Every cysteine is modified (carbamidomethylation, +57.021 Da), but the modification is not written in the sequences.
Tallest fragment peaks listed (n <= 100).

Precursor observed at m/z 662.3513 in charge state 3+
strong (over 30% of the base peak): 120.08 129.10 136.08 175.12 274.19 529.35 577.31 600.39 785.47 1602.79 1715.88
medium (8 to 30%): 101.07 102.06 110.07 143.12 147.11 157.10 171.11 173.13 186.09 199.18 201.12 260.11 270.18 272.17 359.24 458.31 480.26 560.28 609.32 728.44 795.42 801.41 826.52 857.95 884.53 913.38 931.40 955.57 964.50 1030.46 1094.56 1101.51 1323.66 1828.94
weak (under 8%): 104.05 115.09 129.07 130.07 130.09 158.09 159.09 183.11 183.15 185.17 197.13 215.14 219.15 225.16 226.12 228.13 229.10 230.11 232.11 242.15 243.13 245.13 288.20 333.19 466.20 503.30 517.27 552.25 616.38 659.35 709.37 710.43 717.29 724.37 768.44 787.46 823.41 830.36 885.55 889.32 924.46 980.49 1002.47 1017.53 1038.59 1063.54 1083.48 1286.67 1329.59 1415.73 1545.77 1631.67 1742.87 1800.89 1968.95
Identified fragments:
mz,ion
175.12,y1
288.20,y2
359.24,y3
458.31,y4
529.35,y5
600.39,y6
728.44,y7
785.47,y8
884.53,y9
955.57,y10
830.36,b7
931.40,b8
466.20,b8^2
1030.46,b9
1101.51,b10
158.09,y1-NH3
768.44,y8-NH3
226.12,b2-H2O
1002.47,a9
228.13,internal AVG
242.15,internal AAV
270.18,internal VAV
101.07,imm Q
Best hit: DKLQDDDTVAVGQAAVAIR (confidence 99%)
Modified residues: none | Mass error: +4.8 ppm | Intensity explained: 30% | Protein match: RING-type E3 ubiquitin transferase (Tb11.02.1690, Q385Z6) | Protein's organism: Trypanosoma brucei | Neutral mass: 1984.032 Da

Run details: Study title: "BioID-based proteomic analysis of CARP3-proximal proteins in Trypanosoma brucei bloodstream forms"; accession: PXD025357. Sample source (organism): Trypanosoma brucei. Recorded for this sample: material: cells; time: bloodstream form. Enzyme: trypsin. Tandem mass spectra were obtained on Q Exactive. Charge deconvolution was applied to those fragments whose charge was readable.